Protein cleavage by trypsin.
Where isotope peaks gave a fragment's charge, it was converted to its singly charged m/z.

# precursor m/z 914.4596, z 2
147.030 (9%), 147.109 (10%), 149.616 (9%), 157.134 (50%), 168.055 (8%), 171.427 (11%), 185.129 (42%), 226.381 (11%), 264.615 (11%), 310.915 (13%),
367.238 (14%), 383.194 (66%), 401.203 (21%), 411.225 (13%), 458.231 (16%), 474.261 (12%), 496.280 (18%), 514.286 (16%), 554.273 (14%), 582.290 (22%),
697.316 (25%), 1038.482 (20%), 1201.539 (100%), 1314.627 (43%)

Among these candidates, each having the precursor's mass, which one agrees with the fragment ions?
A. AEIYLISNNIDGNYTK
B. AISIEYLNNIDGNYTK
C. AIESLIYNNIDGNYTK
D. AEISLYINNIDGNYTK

C. Per candidate, the matched b and y ions number 4 for A, 7 for B, 9 for C and 7 for D.

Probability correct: 99%
Peak annotations: {"1201.54": "y10", "383.19": "b4-H2O", "157.13": "a2", "1314.63": "y11", "185.13": "b2", "697.32": "y6", "582.29": "y5", "401.20": "b4", "1038.48": "y9", "496.28": "b5-H2O", "514.29": "b5", "411.23": "y3"}